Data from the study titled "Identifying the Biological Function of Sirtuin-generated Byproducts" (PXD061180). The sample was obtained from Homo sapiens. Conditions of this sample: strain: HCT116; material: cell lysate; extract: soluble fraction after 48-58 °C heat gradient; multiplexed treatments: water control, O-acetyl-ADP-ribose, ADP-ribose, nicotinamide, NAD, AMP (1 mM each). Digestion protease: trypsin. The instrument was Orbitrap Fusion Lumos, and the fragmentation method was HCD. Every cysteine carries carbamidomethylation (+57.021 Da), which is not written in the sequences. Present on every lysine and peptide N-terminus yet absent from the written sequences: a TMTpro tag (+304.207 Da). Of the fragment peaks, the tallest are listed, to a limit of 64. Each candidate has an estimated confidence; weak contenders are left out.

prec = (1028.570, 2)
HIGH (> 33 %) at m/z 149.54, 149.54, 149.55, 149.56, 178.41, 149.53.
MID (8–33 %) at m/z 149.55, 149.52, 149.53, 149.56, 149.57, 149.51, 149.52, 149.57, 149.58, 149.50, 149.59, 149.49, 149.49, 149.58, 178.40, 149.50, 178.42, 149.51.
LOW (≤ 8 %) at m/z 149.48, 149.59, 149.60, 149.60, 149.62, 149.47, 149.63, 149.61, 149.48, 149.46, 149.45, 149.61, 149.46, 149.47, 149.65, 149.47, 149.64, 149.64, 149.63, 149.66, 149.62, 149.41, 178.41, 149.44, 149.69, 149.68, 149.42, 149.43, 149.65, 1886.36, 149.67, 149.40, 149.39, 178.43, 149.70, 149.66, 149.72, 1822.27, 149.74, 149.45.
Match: GGQTALNCGVELTK
Probability correct: 0.60
Other possibilities: another sequence or form - 0.40
Fragment ions: none